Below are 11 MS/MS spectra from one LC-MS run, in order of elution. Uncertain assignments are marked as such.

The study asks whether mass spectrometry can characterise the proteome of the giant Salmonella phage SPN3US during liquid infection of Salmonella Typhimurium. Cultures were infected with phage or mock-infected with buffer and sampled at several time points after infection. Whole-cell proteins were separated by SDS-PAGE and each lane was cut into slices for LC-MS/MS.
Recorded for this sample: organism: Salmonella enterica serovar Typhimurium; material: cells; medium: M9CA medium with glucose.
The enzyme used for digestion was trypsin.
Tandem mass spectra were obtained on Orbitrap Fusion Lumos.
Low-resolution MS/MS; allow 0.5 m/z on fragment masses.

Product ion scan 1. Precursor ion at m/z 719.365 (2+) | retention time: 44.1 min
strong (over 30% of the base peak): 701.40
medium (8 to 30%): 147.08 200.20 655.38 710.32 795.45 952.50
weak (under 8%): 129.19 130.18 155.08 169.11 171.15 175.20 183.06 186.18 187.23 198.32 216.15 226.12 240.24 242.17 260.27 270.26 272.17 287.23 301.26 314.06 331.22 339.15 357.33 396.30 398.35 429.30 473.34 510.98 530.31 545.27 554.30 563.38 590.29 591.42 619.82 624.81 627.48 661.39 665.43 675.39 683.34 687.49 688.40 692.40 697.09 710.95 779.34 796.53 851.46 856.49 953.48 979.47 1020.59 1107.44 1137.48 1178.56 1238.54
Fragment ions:
m/z 147.08: y1 +K
m/z 260.27: y2 +I
m/z 331.22: y3 +A
m/z 851.46: y7
m/z 952.50: y8 +T
m/z 619.82: y10^2 +TK(cam)
m/z 200.20: b2 +AQ
m/z 301.26: b3 +T
m/z 1107.44: b9
m/z 1178.56: b10 +A
m/z 129.19: y1-H2O
m/z 130.18: y1-NH3
m/z 242.17: y2-H2O
m/z 429.30: y4-NH3
m/z 183.06: b2-NH3
m/z 710.32: prec-H2O^2
m/z 953.48: y8 M+1
Candidate: AQTK(cam)TEEFDAIK
Confidence: more likely than not, 70%

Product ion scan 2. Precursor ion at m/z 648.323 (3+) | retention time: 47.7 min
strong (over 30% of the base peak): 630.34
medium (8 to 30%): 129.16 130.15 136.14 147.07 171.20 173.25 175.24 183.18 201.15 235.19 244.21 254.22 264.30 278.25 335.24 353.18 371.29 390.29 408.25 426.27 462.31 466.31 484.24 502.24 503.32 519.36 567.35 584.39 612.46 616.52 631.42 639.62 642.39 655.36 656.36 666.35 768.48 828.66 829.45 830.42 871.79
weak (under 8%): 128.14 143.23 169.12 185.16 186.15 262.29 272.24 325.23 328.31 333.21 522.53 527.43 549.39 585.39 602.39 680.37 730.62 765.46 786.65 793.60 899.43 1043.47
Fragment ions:
m/z 175.24: y1 +R
m/z 262.29: y2 +S
m/z 390.29: y4 +AG
m/z 527.43: y5 +H
m/z 264.30: y5^2
m/z 584.39: y6 +G
m/z 655.36: y7 +A
m/z 328.31: y7^2
m/z 768.48: y8 +I
m/z 899.43: y9 +M
m/z 730.62: y14^2
m/z 828.66: y16^2 +PV
m/z 1043.47: b10
m/z 244.21: y2-H2O
m/z 567.35: y6-NH3
m/z 169.12: b2-NH3
m/z 466.31: b5-NH3
m/z 642.39: prec-H2O^3
m/z 136.14: Y immonium
m/z 585.39: y6 M+1
m/z 656.36: y7 M+1
Candidate: KGTPVGPYDQMIAGHAGSR at M+1
Confidence: highly likely, 95%

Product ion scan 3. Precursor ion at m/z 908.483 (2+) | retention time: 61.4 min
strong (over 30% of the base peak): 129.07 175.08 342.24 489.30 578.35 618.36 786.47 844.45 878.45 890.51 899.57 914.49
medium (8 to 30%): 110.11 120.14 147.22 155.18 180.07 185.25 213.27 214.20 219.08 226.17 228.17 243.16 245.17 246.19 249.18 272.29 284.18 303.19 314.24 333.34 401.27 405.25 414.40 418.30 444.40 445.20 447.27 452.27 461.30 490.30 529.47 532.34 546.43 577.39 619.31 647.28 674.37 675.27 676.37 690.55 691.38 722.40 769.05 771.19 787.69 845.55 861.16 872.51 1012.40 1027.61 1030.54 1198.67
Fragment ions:
m/z 175.08: y1 +R
m/z 786.47: y7
m/z 844.45: y16^2
m/z 342.24: b4
m/z 489.30: b5 +F
m/z 675.27: b7 +EG
m/z 1030.54: b10 +ELI
m/z 243.16: a3
m/z 314.24: a4
m/z 461.30: a5
m/z 647.28: a7
m/z 618.36: y5 or b6
m/z 1198.67: y11 or b12
m/z 120.14: F immonium
Candidate: KAAAFEGELIPASQIDR
Confidence: almost certain, 99%

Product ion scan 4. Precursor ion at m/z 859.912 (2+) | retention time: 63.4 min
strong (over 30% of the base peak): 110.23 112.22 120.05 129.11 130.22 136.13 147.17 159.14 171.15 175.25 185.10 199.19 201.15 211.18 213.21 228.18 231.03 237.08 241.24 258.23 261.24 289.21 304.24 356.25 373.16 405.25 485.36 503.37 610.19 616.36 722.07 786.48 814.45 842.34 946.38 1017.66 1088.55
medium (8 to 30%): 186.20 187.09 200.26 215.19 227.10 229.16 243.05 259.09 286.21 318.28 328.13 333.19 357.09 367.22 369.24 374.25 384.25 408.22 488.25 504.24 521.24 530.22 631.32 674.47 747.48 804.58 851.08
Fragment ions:
m/z 175.25: y1 +R
m/z 304.24: y2 +E
m/z 616.36: y5 +AQL
m/z 786.48: y7 +GL
m/z 946.38: y8 +C(cam)
m/z 1017.66: y9 +A
m/z 1088.55: y10 +A
m/z 241.24: b2 +(+26)-IT
m/z 356.25: b3 +D
m/z 503.37: b4 +M(ox)
m/z 631.32: b5 +Q
m/z 286.21: y2-H2O
m/z 485.36: b4-H2O
m/z 112.22: a1
m/z 213.21: a2
m/z 328.13: a3
m/z 674.47: a6
m/z 851.08: prec-H2O^2
Candidate: (+26)-ITDM(ox)QAAC(cam)GLAQLER
Confidence: highly likely, 90%

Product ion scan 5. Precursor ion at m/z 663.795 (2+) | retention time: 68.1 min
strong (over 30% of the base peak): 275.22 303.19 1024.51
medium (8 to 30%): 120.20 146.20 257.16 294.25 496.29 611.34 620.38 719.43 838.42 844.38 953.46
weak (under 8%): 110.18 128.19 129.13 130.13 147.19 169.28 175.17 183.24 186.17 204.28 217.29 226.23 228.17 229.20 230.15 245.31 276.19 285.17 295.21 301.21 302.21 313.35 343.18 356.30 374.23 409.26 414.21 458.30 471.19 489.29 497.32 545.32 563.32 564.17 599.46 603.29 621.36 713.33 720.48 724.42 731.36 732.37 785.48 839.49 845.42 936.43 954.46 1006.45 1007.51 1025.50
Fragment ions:
m/z 147.19: y1 +K
m/z 294.25: y2 +F
m/z 409.26: y3 +D
m/z 496.29: y4 +S
m/z 611.34: y5 +D
m/z 724.42: y6 +L
m/z 838.42: y7 +N
m/z 953.46: y8 +D
m/z 1024.51: y9 +A
m/z 303.19: b2 +(+26)-EF
m/z 374.23: b3 +A
m/z 489.29: b4 +D
m/z 603.29: b5 +N
m/z 129.13: y1-H2O
m/z 936.43: y8-NH3
m/z 1006.45: y9-H2O
m/z 1007.51: y9-NH3
m/z 285.17: b2-H2O
m/z 356.30: b3-H2O
m/z 471.19: b4-H2O
m/z 128.19: a1
m/z 275.22: a2
m/z 120.20: F immonium
m/z 497.32: y4 M+1
m/z 839.49: y7 M+1
m/z 954.46: y8 M+1
m/z 1025.50: y9 M+1
Candidate: (+26)-EFADNLDSDFK
Confidence: more likely than not, 70%

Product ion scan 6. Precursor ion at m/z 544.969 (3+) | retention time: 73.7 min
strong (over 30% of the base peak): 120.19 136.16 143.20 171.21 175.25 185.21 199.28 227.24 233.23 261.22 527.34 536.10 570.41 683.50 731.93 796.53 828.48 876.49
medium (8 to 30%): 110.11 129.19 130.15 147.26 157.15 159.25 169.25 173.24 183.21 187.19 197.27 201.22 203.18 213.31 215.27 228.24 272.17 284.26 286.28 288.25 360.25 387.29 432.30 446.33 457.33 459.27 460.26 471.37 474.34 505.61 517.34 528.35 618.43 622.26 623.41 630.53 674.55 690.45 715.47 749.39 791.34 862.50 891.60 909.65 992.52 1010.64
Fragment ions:
m/z 175.25: y1 +R
m/z 360.25: y3 +GK
m/z 457.33: y4 +D(-h2o)
m/z 570.41: y5 +I
m/z 683.50: y6 +L
m/z 796.53: y7 +I
m/z 909.65: y8 +L
m/z 1010.64: y9 +T
m/z 674.55: y12^2 +SSY
m/z 731.93: y13^2 +D
m/z 171.21: b2 +GL
m/z 157.15: y1-H2O
m/z 891.60: y8-H2O
m/z 143.20: a2
m/z 432.30: a5
m/z 286.28: b3 or y2-NH3
m/z 136.16: Y immonium
Candidate: GLDSSYTLILID(-h2o)GKR
Confidence: highly likely, 90%

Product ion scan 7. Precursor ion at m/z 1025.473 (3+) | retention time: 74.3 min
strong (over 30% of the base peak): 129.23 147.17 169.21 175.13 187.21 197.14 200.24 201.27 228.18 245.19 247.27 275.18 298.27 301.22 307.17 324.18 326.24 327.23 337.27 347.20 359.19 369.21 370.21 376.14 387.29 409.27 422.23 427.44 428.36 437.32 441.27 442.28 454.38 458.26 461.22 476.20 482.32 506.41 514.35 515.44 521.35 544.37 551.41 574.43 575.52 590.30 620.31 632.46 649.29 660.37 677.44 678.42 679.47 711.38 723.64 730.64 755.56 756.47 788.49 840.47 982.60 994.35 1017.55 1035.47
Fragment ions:
m/z 147.17: y1 +K
m/z 307.17: y2 +C(cam)
m/z 422.23: y3 +D
m/z 521.35: y4 +V
m/z 620.31: y5 +V
m/z 677.44: y6 +G
m/z 840.47: y7 +Y
m/z 649.29: b5
m/z 454.38: b8^2 +GNS
m/z 1035.47: b9 +Q
m/z 982.60: b17^2
m/z 129.23: a1 or y1-H2O
Candidate: RFDETGNSQIM(ox)VEPVEDVTAYGVVDC(cam)K
Confidence: more likely than not, 80%
Competing matches: RFDETGNSQIM(ox)VEPVEDVTAYGVVN(deam)C(cam)K - less likely, 10%

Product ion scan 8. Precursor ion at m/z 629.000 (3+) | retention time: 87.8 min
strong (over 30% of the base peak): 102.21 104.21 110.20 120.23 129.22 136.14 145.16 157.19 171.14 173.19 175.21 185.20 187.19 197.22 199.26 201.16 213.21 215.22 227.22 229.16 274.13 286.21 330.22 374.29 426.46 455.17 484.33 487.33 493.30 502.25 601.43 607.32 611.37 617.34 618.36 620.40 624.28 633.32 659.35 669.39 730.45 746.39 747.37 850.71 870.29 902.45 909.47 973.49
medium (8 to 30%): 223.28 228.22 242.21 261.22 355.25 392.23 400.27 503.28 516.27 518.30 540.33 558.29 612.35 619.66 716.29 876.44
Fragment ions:
m/z 175.21: y1 +R
m/z 374.29: y3 +AQ
m/z 503.28: y4 +E
m/z 617.34: y5 +N
m/z 746.39: y6 +E
m/z 902.45: y8 +GV
m/z 516.27: y9^2 +E
m/z 201.16: b2 +SL
m/z 669.39: b6
m/z 157.19: y1-H2O
m/z 173.19: a2
m/z 400.27: a4
m/z 618.36: y5 M+1
m/z 747.37: y6 M+1
Candidate: SLNLQLIAEGVENEAQR at M+1
Confidence: almost certain, 99%

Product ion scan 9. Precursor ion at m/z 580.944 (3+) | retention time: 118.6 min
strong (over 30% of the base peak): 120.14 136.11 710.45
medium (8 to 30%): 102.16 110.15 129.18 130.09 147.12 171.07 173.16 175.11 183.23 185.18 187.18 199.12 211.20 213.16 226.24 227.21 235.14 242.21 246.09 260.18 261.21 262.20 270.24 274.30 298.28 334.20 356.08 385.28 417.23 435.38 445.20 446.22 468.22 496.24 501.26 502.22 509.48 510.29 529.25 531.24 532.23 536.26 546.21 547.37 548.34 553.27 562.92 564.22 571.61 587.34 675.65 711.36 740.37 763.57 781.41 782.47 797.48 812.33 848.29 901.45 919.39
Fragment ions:
m/z 147.12: y1 +K
m/z 260.18: y2 +L
m/z 547.37: y5 +TSV
m/z 710.45: y6 +Y
m/z 781.41: y7 +A
m/z 812.33: b7
m/z 445.20: b4-H2O
m/z 102.16: a1
m/z 120.14: F immonium
m/z 136.11: Y immonium
m/z 548.34: y5 M+1
m/z 711.36: y6 M+1
m/z 782.47: y7 M+1
Candidate: EEGFSFDFAYTSVLK at M+1
Confidence: almost certain, 99%

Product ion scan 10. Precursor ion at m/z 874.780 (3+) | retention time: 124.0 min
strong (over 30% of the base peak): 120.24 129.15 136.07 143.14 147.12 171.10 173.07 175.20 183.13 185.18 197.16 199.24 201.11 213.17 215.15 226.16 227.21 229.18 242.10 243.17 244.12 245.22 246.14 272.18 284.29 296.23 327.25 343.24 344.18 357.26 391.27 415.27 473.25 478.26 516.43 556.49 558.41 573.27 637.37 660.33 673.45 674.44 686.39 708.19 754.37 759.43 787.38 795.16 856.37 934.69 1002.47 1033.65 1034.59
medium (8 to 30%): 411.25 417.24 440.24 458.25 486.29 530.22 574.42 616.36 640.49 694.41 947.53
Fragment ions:
m/z 147.12: y1 +K
m/z 637.37: y5
m/z 411.25: y7^2 +LA
m/z 934.69: y8 +L
m/z 1033.65: y9 +V
m/z 244.12: b2 +DK
m/z 440.24: b4 +PV
m/z 759.43: b7 +YGV
m/z 530.22: b10^2 +AND
m/z 795.16: b15^2
m/z 129.15: y1-H2O
m/z 120.24: F immonium
m/z 136.07: Y immonium
m/z 1034.59: y9 M+1
Candidate: DKPVYGVANDMQGNVVLLAFDEVK at M+1
Confidence: almost certain, 98%

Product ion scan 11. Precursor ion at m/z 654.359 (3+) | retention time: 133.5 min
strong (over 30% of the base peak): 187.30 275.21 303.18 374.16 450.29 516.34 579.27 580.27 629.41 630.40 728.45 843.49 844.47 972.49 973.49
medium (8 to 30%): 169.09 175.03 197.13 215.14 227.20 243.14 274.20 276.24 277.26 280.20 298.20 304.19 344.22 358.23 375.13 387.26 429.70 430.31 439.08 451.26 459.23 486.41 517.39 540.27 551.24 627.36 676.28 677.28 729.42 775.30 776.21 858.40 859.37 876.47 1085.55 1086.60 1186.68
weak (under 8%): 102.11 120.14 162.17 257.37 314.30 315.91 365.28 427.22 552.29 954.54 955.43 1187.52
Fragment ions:
m/z 175.03: y1 +R
m/z 274.20: y2 +V
m/z 387.26: y3 +I
m/z 516.34: y4 +E
m/z 629.41: y5 +L
m/z 728.45: y6 +V
m/z 843.49: y7 +D
m/z 972.49: y8 +E
m/z 1085.55: y9 +L
m/z 1186.68: y10 +T
m/z 303.18: b2 +(+26)-LY
m/z 450.29: b3 +F
m/z 579.27: b4 +E
m/z 676.28: b5 +P
m/z 775.30: b6 +V
m/z 876.47: b7 +T
m/z 954.54: y8-H2O
m/z 955.43: y8-NH3
m/z 858.40: b7-H2O
m/z 486.41: b8-H2O^2
m/z 275.21: a2
m/z 120.14: F immonium
m/z 451.26: b3 M+1
m/z 517.39: y4 M+1
m/z 580.27: b4 M+1
m/z 630.40: y5 M+1
m/z 729.42: y6 M+1
m/z 776.21: b6 M+1
m/z 1086.60: y9 M+1
m/z 1187.52: y10 M+1
Candidate: (+26)-LYFEPVTLEDVLEIVR
Confidence: highly likely, 85%